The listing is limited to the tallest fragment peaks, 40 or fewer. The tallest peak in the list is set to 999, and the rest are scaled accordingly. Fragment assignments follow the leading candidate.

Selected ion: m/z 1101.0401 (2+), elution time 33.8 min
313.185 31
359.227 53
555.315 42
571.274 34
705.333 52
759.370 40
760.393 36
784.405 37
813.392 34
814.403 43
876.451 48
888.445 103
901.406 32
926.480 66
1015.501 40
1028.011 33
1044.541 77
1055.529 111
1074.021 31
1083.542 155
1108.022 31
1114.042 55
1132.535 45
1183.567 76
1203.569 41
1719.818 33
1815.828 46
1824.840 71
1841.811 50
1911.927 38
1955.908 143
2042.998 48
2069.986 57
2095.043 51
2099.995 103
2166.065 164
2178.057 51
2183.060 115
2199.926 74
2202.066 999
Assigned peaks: [(1955.91, "b17"), (1055.53, "b9"), (888.45, "y8"), (1824.84, "b16-H2O"), (926.48, "b8"), (2069.99, "y18-H2O"), (359.23, "y3"), (555.32, "b5"), (760.39, "y7"), (813.39, "b7"), (313.19, "b3")]
Call: IAQLEEELEEEQGNTELIN (0.99)
PTMs: none | Elemental formula: C92H149N23O39 | Theoretical neutral mass: 2200.0383 Da | Protein: Myosin-9 (Myh9, Q8VDD5) | Position in protein: 1731-1749 | Precursor neutral mass: 2200.066 Da | Peptide ends: one end was not made by the enzyme

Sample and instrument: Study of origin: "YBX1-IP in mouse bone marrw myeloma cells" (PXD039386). Organism(s): Mus musculus. Sample conditions: material: bone marrow myeloma cells; treatment: immunoprecipitation with anti-YBX1 antibody; extract: YBX1 immunoprecipitate, in-gel trypsin digest. Digestion: trypsin. For these measurements the instrument was Q Exactive HF and fragmentation was done by CID.